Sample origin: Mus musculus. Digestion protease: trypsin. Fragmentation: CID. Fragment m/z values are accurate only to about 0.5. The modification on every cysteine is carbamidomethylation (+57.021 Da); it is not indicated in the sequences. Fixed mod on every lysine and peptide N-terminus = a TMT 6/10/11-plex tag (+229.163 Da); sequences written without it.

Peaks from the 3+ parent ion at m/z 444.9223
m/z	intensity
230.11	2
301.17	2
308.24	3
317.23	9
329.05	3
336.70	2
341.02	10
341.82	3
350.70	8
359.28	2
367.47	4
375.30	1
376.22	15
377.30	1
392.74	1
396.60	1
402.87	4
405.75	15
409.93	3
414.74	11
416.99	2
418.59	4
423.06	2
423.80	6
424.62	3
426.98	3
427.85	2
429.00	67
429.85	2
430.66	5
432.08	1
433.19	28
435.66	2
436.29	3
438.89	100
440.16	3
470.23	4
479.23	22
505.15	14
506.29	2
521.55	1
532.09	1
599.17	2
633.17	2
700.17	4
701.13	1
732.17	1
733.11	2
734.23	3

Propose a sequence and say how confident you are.
- APGSGTQEK (99%)

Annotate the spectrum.
  317.23 y3++
  350.70 b6++
  376.22 y1
  377.30 y1 isotope
  405.75 b7-H2O++
  414.74 b7++
  438.89 p-H2O+++
  479.23 b8++
  505.15 y2
  506.29 y2 isotope
  599.17 b5
  633.17 y3
  700.17 b6
  701.13 b6 isotope
  734.23 y4

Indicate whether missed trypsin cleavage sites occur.
None were missed.

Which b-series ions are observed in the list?
b5, b6, b7 and b8.

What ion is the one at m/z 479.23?
You are looking at b8++ at m/z 479.23, which corresponds to the first 8 residues (APGSGTQE), charge 2+.